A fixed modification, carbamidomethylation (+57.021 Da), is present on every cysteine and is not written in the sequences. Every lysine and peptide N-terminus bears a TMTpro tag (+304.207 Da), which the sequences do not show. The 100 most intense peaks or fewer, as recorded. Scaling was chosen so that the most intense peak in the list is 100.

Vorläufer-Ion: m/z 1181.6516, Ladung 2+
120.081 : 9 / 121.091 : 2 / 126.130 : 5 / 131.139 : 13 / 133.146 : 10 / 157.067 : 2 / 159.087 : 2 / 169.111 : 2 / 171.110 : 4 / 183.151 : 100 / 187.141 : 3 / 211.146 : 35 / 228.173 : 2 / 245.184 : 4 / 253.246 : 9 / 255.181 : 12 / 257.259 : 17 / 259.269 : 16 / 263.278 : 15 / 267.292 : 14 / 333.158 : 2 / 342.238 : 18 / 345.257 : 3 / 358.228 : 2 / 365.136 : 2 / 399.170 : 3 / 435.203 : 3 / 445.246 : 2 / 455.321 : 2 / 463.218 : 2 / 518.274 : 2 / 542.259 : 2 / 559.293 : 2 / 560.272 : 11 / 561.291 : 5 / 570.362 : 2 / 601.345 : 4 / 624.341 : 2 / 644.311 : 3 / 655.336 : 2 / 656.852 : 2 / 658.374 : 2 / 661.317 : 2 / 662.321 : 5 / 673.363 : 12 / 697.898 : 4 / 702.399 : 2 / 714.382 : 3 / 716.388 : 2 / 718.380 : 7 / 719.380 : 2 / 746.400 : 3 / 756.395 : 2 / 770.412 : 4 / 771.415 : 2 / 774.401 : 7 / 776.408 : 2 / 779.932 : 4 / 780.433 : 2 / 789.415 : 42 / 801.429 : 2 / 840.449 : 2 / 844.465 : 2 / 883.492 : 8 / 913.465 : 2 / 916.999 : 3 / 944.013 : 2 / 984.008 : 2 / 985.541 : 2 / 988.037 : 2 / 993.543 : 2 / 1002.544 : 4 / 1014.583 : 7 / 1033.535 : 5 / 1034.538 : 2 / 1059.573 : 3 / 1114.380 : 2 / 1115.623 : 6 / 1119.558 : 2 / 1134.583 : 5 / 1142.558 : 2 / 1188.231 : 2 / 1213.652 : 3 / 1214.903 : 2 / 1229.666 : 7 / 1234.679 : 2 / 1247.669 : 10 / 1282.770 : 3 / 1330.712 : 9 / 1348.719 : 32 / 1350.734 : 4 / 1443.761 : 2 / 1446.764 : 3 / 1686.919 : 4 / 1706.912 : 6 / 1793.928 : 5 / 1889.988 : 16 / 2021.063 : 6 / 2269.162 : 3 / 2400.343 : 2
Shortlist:
1. NNGQAPFTITPIFSDLPIL: 99%
Mods: only the fixed ones; Precursor error: -0.8 ppm; Bonds covered: 9 of 18; Neutral mass: 2361.289 Da; Cleavage: one end was not made by the enzyme; Residues whose order the peaks leave open: N1-Q4, P6-F7, P11-D15
Matched peaks:
120.081  immonium F
126.130  tag reporter
131.139  tag reporter
133.146  tag reporter
245.184  y2
342.238  y3
445.246  internal PIFS
455.321  y4
463.218  internal IFSD
560.272  internal PIFSD
718.380  b4
719.380  b4 isotope
789.415  b5
1014.583  y9
1033.535  b7
1034.538  b7 isotope
1115.623  y10
1134.583  b8
1229.666  b9-H2O
1247.669  b9
1330.712  b10-H2O
1348.719  b10
2021.063  b16

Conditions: Source species: Cricetulus griseus. Conditions of this sample: run type: fraction series; strain: CHO-K1 GS; material: cells; extract: tryptic peptides, high pH reversed-phase fraction; fraction: fraction 4. Protease for the digest: trypsin. Data were collected on timsTOF Pro.